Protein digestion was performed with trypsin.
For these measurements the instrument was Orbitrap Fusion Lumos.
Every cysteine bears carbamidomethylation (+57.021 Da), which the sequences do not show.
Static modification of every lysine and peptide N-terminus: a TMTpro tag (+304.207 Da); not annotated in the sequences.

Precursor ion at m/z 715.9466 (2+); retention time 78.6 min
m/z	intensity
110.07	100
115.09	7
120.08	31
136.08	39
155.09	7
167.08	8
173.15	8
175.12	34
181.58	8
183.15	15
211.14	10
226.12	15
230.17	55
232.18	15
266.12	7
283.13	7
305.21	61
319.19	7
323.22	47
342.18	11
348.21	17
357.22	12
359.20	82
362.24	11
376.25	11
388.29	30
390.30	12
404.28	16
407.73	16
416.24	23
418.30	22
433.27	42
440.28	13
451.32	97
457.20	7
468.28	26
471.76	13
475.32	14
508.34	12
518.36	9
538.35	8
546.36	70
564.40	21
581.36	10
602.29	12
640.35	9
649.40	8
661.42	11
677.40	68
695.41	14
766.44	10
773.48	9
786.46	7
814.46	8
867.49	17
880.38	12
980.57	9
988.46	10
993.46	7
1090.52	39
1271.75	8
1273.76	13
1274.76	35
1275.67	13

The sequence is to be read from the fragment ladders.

Neutral mass 1429.879 Da (precursor m/z 715.9466, 2+).

b ions read from the N-terminal end; the starting point is a proton (1.007):
b1 468.28: +467.27 = Y with the terminal +304.21
b2 581.36: +113.08 = L/I
b3 695.41: +114.05 = N
b4 766.44: +71.03 = A
b5 867.49: +101.05 = T
b6 980.57: +113.08 = L/I
Going from the last b ion to the whole peptide (MH+ minus water): 432.31 = K(+304.21)

It matches YLNATLK, which is 1429.879 Da by calculation. Note that the steps do not separate L from I.

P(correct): 99%
Explained peaks: 451.32 y1, 564.40 y2, 468.28 b1, 581.36 b2, 695.41 b3, 766.44 b4, 867.49 b5, 980.57 b6, 677.40 b3-H2O, 440.28 a1, 136.08 Imm-Y, 305.21 whole tag
Probably co-isolated: QLMHQLPIYDQDPSR [z=3] - 175.12 y1, 359.20 y3, 546.36 b2, 602.29 y5, 814.46 b4, 880.38 y7, 993.46 y8, 1090.52 y9